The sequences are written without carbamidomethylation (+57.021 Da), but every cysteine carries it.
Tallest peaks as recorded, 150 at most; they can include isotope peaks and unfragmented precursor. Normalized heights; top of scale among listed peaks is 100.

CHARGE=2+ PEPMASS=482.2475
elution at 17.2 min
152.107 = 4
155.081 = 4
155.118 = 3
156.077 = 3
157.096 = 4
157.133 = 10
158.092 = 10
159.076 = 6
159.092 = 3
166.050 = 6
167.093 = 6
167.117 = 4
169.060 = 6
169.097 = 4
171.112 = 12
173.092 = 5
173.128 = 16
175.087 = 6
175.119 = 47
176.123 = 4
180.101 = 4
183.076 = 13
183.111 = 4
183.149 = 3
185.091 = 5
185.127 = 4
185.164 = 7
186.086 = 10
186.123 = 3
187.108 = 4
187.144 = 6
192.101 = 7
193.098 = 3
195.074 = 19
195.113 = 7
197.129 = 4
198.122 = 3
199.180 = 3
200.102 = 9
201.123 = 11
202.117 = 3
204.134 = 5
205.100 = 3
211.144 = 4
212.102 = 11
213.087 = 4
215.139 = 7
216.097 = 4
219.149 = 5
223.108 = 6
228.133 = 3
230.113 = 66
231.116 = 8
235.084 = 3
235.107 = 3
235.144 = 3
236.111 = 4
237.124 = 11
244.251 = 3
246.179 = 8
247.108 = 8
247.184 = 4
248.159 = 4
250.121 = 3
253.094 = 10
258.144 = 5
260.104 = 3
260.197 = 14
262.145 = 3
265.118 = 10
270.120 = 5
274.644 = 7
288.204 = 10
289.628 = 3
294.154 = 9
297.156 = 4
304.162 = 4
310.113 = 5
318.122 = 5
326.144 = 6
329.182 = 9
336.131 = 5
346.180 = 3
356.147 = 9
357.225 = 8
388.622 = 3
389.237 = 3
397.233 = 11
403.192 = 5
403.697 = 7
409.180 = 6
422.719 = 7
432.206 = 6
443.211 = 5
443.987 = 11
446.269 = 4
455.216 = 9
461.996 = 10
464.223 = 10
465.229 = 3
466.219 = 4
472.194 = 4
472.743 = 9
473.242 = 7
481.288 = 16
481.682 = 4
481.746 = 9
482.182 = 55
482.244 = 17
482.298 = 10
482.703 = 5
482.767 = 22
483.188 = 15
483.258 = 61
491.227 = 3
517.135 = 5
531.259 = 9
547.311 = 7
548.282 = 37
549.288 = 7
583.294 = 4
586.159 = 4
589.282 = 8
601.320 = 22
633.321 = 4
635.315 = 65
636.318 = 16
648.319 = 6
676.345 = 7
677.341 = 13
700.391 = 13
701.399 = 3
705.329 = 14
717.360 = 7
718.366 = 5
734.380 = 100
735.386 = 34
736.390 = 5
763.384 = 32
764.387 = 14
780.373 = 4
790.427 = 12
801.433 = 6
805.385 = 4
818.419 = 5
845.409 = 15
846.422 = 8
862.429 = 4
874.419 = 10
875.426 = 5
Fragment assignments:
  175.119 y1+ +R
  304.162 y2+ +E
  548.282 y4+ +PF
  274.644 y4++
  635.315 y5+ +S
  734.380 y6+ +V
  230.113 b2+ +TQ
  329.182 b3+ +V
  158.092 y1-NH3+
  531.259 y4-NH3+
  717.360 y6-NH3+
  845.409 y7-NH3+
  422.719 y7-H2O++
  212.102 b2-H2O+
  213.087 b2-NH3+
  202.117 a2+
  176.123 y1+ isotope
  231.116 b2+ isotope
  549.288 y4+ isotope
  636.318 y5+ isotope
  718.366 y6-NH3+ isotope
  735.386 y6+ isotope
  736.390 y6+ 2nd isotope
Sequence: TQVSPFER
P(correct): 99%
Modifications: none | Chemical formula: C42H66N12O14 | Explained intensity: 33% | Cleavages seen: 5 of 7 | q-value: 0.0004 | Precursor neutral mass: 962.480 Da | Residues whose order the peaks leave open: T1-Q2, P5-F6

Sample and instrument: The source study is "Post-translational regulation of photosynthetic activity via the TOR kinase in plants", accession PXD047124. The sample material stems from Nicotiana benthamiana. Recorded for this sample: material: leaf; treatment: biotin labelling; time: 2 h; extract: streptavidin enrichment of biotinylated proteins. Cleaved with trypsin. Acquisition details: instrument Q Exactive, fragmentation HCD.